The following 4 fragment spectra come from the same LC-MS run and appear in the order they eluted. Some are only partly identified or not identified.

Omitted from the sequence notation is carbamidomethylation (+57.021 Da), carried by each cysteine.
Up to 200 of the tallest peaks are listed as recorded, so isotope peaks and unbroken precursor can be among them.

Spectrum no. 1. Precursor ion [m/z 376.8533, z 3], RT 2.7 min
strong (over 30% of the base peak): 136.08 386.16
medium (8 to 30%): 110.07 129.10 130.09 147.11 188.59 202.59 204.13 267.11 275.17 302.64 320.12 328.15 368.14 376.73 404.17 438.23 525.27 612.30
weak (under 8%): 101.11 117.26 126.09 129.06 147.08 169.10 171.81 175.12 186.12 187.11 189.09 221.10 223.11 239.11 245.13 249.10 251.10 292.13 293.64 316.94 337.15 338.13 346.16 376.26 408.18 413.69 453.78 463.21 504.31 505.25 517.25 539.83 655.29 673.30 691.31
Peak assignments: -
Candidates: unidentified

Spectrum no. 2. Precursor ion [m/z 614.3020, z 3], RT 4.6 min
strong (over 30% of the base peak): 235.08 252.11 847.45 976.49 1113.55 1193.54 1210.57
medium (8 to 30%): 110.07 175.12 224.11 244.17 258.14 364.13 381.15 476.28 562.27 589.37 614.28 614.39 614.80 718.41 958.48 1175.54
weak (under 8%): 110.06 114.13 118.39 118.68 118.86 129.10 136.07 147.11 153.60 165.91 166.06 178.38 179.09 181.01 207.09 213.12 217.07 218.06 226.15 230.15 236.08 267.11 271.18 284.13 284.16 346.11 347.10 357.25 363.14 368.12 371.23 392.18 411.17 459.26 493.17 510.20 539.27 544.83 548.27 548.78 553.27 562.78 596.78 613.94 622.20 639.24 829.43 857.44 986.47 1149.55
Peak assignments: -
Candidates: no peptide assigned

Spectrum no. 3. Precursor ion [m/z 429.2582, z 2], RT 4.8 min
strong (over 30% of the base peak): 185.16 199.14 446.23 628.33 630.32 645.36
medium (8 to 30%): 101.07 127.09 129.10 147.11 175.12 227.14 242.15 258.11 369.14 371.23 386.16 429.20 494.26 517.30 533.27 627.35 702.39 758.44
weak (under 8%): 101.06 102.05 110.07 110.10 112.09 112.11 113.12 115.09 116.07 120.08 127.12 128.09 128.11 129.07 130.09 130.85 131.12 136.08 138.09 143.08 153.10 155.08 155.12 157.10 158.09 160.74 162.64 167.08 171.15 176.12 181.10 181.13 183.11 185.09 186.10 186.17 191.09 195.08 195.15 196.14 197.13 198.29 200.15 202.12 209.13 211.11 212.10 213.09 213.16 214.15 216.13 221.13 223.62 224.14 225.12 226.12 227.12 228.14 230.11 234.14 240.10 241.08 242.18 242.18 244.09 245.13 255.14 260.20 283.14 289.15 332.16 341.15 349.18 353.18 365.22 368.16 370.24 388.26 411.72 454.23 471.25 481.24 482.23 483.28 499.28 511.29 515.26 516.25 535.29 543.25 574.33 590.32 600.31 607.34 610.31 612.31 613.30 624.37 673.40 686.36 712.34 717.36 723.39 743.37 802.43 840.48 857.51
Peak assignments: 147.11 y1, 260.20 y2, 388.26 y3, 517.30 y4, 645.36 y5, 758.44 y6, 213.16 b2, 129.10 y1-H2O, 130.09 y1-NH3, 242.18 y2-H2O, 370.24 y3-H2O, 627.35 y5-H2O, 628.33 y5-NH3, 195.15 b2-H2O, 185.16 a2, 857.51 parent, 368.16 int(QEQ-H2O), 386.16 int(QEQ), 101.07 Imm-Q, 102.05 Imm-E, 186.17 a2 isotope
Candidates: {"VLQEQLK": 0.50, "VLQEQIK": 0.50}
Leucine and isoleucine cannot be told apart here.

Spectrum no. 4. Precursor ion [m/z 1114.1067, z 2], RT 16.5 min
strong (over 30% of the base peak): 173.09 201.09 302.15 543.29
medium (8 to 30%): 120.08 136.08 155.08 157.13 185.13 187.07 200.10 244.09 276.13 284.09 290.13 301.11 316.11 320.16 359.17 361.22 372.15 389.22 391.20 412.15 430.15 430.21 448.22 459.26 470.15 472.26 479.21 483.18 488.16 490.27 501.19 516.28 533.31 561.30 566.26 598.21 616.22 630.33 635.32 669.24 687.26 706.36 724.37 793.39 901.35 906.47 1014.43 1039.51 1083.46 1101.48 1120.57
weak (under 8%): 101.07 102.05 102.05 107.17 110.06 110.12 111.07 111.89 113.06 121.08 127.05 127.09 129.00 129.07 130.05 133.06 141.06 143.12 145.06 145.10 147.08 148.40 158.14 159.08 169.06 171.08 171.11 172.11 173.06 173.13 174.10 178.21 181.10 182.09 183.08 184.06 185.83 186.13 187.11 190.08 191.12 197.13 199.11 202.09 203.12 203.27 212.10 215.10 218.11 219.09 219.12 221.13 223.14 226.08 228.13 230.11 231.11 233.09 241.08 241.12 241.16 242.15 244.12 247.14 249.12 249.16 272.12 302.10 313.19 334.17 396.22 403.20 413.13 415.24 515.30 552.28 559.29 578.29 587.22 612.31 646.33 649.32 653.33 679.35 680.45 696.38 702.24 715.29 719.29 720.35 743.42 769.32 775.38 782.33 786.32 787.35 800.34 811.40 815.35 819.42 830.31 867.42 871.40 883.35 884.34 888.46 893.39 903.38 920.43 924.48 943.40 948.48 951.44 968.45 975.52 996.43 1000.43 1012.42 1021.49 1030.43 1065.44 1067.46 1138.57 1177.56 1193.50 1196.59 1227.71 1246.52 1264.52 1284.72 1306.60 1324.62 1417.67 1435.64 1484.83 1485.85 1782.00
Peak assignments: -
Candidates: none found

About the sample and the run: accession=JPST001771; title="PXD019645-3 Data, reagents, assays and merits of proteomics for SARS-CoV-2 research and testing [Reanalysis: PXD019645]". The sample: material: cells. The digestion used trypsin. Acquired on Orbitrap Fusion Lumos.